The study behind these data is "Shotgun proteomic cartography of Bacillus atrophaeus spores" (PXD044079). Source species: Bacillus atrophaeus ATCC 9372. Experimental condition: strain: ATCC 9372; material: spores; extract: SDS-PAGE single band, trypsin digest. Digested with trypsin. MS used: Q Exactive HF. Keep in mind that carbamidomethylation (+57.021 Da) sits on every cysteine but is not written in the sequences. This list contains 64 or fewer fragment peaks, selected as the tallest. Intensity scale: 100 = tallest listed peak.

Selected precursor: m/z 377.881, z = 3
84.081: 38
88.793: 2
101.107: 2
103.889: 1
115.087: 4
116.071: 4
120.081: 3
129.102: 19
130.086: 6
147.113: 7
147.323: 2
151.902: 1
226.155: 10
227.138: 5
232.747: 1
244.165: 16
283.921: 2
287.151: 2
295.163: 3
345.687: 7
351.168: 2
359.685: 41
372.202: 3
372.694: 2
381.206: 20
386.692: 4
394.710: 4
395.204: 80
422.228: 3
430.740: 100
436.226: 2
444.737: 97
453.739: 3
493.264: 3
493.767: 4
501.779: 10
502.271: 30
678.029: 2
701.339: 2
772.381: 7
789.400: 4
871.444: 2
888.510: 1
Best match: FRREEAVPK
Chance of being right: 0.99
Alternatives: none
PTMs: none; Explained intensity: 63%; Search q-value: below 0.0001; Protein: 2-methylcitrate dehydratase (prpD, A0ABM5LYS3); Taxon: Bacillus atrophaeus
Peak identities: b7++ at 444.737; b6++ at 395.204; b5++ at 359.685; imm. K-NH3 at 84.081; y1-H2O at 129.102; y2 at 244.165; y2-H2O at 226.155; y1 at 147.113; y1-NH3 at 130.086; y2-NH3 at 227.138; b6 at 789.400; b8++ M+1 at 493.767; b6-NH3++ at 386.692; b4++ at 295.163; b8++ at 493.264; imm. F at 120.081; precursor-NH3+++ at 372.202; b5-NH3++ at 351.168; b5-NH3 at 701.339; b7-NH3 at 871.444; b7-NH3++ at 436.226; imm. K at 101.107; b2-NH3 at 287.151